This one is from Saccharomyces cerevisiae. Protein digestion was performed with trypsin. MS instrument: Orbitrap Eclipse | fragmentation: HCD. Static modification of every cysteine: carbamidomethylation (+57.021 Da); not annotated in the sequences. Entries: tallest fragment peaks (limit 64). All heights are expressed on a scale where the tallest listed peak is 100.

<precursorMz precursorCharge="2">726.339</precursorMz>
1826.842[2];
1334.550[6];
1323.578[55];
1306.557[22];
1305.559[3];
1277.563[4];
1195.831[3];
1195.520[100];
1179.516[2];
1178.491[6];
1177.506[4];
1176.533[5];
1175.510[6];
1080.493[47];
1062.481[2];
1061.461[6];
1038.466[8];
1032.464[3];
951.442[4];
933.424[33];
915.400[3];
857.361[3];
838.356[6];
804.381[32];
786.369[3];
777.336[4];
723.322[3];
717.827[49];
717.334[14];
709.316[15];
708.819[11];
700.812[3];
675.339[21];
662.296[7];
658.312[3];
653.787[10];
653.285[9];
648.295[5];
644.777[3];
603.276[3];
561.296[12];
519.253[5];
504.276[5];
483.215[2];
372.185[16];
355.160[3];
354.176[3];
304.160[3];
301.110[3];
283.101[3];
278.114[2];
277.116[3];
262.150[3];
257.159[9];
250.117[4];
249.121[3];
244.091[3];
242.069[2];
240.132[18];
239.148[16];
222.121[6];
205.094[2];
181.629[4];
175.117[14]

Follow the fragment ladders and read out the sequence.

The precursor appears at m/z 726.339 with charge 2+; its neutral mass is 1450.663 Da.

y series, read from the C-terminus, beginning at water plus a proton (19.018):
y1 175.117: +156.099 = R
y2 304.160: +129.043 = E
y4 504.276: +200.116 = possibly L/I + S, or T + V (order not shown)
y5 561.296: +57.020 = G
y6 675.339: +114.043 = N
y7 804.381: +129.042 = E
y8 933.424: +129.043 = E
y9 1080.493: +147.069 = F
y10 1195.520: +115.027 = D
y11 1323.578: +128.058 = Q
Mass difference, last y ion to MH+: 128.09 = K

b ladder (N-terminus first), start = proton (1.007):
b2 257.159: +256.152 = possibly K + Q (order not shown)
b3 372.185: +115.026 = D
b4 519.253: +147.068 = F
b5 648.295: +129.042 = E
b6 777.336: +129.041 = E
b? 1277.563: +500.227 = unidentified residues
Remaining mass between the last b ion and MH+ - H2O: 156.10 = R

The steps fix KQDFEENG[200.116 Da]ER, where a mass stands for residues that they leave open.

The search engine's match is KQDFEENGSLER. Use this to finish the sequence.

- SL: calculated 200.116, observed 200.116
The peptide's calculated mass is 1450.669 Da.

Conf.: confident
Peaks accounted for: 175.117 y1; 304.160 y2; 504.276 y4; 561.296 y5; 675.339 y6; 804.381 y7; 933.424 y8; 1080.493 y9; 1195.520 y10; 1323.578 y11; 662.296 y11++; 257.159 b2; 372.185 b3; 519.253 b4; 648.295 b5; 777.336 b6; 1277.563 b11; 658.312 y6-NH3; 786.369 y7-H2O; 1062.481 y9-H2O; 1177.506 y10-H2O; 1178.491 y10-NH3; 1305.559 y11-H2O; 1306.557 y11-NH3; 653.285 y11-H2O++; 239.148 b2-H2O; 240.132 b2-NH3; 354.176 b3-H2O; 355.160 b3-NH3; 717.334 prec-H2O++; 717.827 prec-NH3++; 244.091 int. QD; 249.121 int. FE-CO; 277.116 int. FE; 283.101 int. ENG-H2O; 301.110 int. ENG; 653.787 y11-H2O++ 13C